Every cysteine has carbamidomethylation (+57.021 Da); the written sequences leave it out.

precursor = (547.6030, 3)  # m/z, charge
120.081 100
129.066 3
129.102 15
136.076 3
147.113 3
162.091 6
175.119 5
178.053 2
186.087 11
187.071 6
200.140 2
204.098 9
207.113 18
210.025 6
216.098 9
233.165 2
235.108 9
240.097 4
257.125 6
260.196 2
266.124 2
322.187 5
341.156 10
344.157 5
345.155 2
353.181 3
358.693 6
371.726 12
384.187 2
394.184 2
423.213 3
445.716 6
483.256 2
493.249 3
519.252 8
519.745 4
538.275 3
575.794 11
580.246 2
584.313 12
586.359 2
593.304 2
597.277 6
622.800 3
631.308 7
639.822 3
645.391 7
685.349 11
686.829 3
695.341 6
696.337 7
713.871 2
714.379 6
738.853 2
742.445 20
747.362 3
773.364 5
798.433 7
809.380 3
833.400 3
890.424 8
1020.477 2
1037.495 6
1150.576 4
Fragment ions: 204.098 = y2 +QG; 341.156 = y3 +H; 597.277 = y5 +QQ; 696.337 = y6 +V; 833.400 = y7 +H; 890.424 = y8 +G; 445.716 = y8++; 1037.495 = y9 +F; 519.252 = y9++; 1150.576 = y10 +L; 575.794 = y10++; 639.822 = y11++ +Q; 747.362 = y13++ +SQ; 235.108 = b2 +FS; 186.087 = y2-H2O; 187.071 = y2-NH3; 580.246 = y5-NH3; 1020.477 = y9-NH3; 631.308 = y11-NH3++; 695.341 = y12-NH3++; 738.853 = y13-NH3++; 345.155 = b3-H2O; 207.113 = a2; 216.098 = internal-SQ; 257.125 = internal-QQ; 266.124 = internal-QH; 344.157 = internal-SQQ; 394.184 = internal-QQH; 493.249 = internal-HVQQ; 120.081 = imm F
Peptide candidates: {"FSQQLFGHVQQHQG": "99%"}
PTMs: none
Elemental formula: C73H105N23O21
Theoretical neutral mass: 1639.7855 Da
Share of listed intensity explained: 61%
Cleavages seen: 11 of 13
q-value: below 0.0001
From protein: ATP-grasp domain-containing protein (PA1766, Q9I2X3)
Protein's organism: Pseudomonas aeruginosa
Order not fixed by the main ion series: Q13-G14

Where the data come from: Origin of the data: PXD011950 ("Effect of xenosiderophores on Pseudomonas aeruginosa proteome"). Sample species: Pseudomonas aeruginosa PAO1. The study asks how Pseudomonas aeruginosa changes its proteome when it senses siderophores made by other microbes (xenosiderophores). PAO1 was grown under iron starvation with or without different xenosiderophores, and cell lysates were analysed by shotgun proteomics in biological triplicates. Sample details: strain: PAO1; material: cell lysate; medium: iron-starvation medium. Digestion was done with trypsin. Recorded on Q Exactive.